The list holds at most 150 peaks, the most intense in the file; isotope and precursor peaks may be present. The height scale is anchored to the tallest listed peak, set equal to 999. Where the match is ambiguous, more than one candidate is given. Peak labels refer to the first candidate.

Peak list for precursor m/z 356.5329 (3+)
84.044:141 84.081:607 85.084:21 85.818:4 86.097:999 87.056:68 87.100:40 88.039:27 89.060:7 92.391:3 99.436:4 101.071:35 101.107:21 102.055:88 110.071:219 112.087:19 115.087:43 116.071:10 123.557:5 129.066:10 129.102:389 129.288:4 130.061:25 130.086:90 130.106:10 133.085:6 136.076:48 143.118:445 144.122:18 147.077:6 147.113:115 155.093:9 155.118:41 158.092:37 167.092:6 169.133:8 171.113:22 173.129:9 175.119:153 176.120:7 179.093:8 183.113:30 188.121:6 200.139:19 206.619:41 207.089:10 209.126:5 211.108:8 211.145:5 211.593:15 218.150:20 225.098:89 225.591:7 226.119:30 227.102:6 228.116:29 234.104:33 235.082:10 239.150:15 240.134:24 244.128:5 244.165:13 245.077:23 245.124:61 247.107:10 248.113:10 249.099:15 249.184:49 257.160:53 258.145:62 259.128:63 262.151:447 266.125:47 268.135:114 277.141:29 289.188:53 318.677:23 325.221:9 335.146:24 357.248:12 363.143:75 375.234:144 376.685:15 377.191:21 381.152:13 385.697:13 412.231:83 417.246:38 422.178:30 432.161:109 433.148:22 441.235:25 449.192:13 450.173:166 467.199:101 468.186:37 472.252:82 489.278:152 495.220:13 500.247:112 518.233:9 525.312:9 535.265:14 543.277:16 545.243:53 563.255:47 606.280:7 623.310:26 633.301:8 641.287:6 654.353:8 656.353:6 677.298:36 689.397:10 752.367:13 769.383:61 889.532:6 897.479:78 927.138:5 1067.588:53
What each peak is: 84.04 [Imm-E-H2O] | 84.08 [Imm-K-NH3] | 85.08 [Imm-K-NH3 M+1] | 86.10 [Imm-L/I] | 87.10 [Imm-L/I M+1] | 88.04 [Imm-D] | 101.07 [Imm-Q] | 101.11 [Imm-K] | 102.06 [Imm-E] | 110.07 [Imm-H] | 129.10 [y1-H2O] | 130.09 [y1-NH3] | 143.12 [a2] | 144.12 [a2 M+1] | 147.11 [y1] | 171.11 [b2] | 206.62 [y3++] | 257.16 [y2-H2O] | 258.15 [y2-NH3] | 318.68 [y5-H2O++] | 376.69 [y6-NH3++] | 412.23 [y3] | 495.22 [internal DELH] | 525.31 [y4] | 543.28 [b5] | 654.35 [y5] | 769.38 [y6] | 897.48 [y7] | 1067.59 [precursor]
ID: GLKDELHQK [very strong, 98%]
Modified residues: none
Monoisotopic mass: 1066.5771 Da
Intensity explained: 53%
Backbone bonds with an ion: 6 of 8
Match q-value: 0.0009
From protein: Citrate synthase (gltA, P56062)
Position in protein: 329-337
Measured neutral mass: 1066.577 Da

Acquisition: Sample details: organism: Helicobacter pylori. Proteins were cut into peptides with trypsin.